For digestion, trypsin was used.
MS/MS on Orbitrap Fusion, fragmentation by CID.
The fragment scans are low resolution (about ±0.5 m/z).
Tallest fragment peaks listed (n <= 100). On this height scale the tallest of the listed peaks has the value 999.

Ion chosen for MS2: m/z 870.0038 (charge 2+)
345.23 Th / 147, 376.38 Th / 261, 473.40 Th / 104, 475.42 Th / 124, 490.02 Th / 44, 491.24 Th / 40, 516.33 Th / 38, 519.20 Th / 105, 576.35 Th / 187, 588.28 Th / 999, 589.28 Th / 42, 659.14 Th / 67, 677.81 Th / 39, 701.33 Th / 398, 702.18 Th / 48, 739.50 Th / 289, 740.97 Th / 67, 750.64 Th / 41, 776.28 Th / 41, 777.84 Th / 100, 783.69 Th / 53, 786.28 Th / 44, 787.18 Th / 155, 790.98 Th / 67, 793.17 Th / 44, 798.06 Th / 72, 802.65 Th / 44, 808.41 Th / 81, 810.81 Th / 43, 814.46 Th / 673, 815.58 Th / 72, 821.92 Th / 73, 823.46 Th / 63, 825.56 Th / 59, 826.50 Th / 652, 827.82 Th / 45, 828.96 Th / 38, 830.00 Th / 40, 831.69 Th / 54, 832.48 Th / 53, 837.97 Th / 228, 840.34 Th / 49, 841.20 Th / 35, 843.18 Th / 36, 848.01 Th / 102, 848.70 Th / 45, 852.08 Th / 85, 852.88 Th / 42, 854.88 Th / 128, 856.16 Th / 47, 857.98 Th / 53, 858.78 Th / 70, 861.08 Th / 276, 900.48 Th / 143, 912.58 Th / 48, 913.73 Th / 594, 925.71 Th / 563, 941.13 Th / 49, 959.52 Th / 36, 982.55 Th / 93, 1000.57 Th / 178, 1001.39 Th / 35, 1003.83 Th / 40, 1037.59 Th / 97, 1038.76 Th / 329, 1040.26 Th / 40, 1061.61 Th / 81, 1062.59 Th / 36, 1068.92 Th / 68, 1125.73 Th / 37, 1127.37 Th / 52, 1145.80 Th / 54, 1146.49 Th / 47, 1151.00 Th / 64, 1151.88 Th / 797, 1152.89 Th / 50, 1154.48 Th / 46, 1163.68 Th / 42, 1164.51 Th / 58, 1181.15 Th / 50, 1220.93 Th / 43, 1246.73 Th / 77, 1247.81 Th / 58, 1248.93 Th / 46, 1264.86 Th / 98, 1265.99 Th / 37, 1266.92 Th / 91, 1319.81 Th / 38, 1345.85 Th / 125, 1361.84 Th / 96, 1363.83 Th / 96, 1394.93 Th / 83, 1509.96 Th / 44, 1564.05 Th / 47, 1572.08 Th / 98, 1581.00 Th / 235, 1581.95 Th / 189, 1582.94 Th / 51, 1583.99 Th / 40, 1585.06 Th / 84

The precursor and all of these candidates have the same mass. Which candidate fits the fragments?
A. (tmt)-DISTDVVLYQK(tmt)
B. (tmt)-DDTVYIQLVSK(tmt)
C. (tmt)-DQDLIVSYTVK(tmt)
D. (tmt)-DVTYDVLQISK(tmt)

(tmt)-DQDLIVSYTVK(tmt), candidate C. Per candidate, the matched b and y ions number 6 for A, 5 for B, 20 for C and 8 for D.

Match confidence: 99%
Peak assignments: 345.23 = b1 | 376.38 = y1 | 473.40 = b2 | 475.42 = y2 | 576.35 = y3 | 588.28 = b3 | 589.28 = b3 M+1 | 701.33 = b4 | 702.18 = b4 M+1 | 739.50 = y4 | 814.46 = b5 | 815.58 = b5 M+1 | 826.50 = y5 | 861.08 = parent-H2O++ | 913.73 = b6 | 925.71 = y6 | 982.55 = b7-H2O | 1000.57 = b7 | 1001.39 = b7 M+1 | 1038.76 = y7 | 1151.88 = y8 | 1152.89 = y8 M+1 | 1163.68 = b8 | 1246.73 = b9-H2O | 1264.86 = b9 | 1265.99 = b9 M+1 | 1266.92 = y9 | 1345.85 = b10-H2O | 1363.83 = b10 | 1394.93 = y10